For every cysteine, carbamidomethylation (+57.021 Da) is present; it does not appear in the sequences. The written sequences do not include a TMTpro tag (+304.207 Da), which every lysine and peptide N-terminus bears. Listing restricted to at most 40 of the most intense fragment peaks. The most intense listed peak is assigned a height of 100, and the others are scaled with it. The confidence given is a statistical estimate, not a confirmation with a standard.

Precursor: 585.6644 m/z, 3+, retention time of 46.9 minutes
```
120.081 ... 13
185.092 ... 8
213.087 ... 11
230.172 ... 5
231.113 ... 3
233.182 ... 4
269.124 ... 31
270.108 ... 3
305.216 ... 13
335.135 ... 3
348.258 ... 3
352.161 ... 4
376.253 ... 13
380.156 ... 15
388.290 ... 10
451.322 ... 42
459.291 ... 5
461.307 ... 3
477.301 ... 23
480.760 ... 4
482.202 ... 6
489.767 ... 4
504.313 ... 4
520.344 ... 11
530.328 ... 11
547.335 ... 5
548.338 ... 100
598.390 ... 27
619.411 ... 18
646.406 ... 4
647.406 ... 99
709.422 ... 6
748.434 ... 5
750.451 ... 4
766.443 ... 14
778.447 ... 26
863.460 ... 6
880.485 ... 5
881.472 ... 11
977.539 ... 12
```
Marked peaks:
120.081,F immonium
305.216,tag ion
348.258,a1+
376.253,b1+
380.156,PD[Dehydrated]GQ internal
451.322,y1+
459.291,b2-H2O+
477.301,b2+
480.760,y6-NH3++
520.344,a3+
530.328,b3-H2O+
548.338,b3+
598.390,y2+
619.411,a4+
647.406,b4+
709.422,y3-NH3+
750.451,a5+
766.443,y4-NH3+
778.447,b5+
863.460,y5-NH3+
880.485,y5+
977.539,y6+
Candidate: ATAVMPD[Dehydrated]GQFK [probable]
PTMs: dehydration on D7; Molecular formula: C67[13C]14H129N15[15N]4O21S; Theoretical neutral mass: 1753.9682 Da; Intensity explained: 79%; Species: Homo sapiens; Measured neutral mass: 1753.971 Da

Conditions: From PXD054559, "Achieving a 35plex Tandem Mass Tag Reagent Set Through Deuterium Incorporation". Species sampled: Homo sapiens. Recorded for this sample: material: cells. The peptides result from digestion with trypsin. The experiment used HCD for fragmentation.